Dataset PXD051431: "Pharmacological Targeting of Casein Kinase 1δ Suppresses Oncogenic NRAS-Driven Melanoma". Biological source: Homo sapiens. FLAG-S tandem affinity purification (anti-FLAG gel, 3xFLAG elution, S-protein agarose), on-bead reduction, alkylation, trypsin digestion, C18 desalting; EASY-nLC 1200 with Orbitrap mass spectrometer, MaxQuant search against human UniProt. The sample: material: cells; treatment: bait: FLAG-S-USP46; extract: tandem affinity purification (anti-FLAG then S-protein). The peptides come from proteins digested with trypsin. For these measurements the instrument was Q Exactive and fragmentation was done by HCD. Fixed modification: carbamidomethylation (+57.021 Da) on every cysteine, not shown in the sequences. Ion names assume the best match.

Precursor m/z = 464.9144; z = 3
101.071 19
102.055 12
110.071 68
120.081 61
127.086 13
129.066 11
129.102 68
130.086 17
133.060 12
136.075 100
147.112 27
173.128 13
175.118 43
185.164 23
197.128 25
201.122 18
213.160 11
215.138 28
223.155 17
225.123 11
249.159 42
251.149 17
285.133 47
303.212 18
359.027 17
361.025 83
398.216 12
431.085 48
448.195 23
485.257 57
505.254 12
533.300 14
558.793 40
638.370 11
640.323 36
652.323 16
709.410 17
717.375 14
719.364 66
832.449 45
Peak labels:
mz,ion
175.12,y1
303.21,y2
533.30,y4
719.36,y6
832.45,y7
485.26,y8^2
558.79,y9^2
640.32,y10^2
249.16,a2
223.16,internal HI-28
251.15,internal HI
285.13,internal FH
398.22,internal FHI
448.20,internal YFH
102.06,E immonium
110.07,H immonium
120.08,F immonium
136.08,Y immonium
First choice: LYFHIGETEKR
Estimated confidence: 99%
Chemical formula: C64H97N17O18 | Calculated monoisotopic mass: 1391.7197 Da | Precursor error: +1.2 ppm | Share of listed intensity explained: 58% | Bond coverage: 8 of 10 | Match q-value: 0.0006 | From protein: Transmembrane emp24 domain-containing protein 4 (TMED4, Q7Z7H5) | Residues: 30-40 | Measured neutral mass: 1391.721 Da | Residues the ladder does not order: G6-E7, T8-E9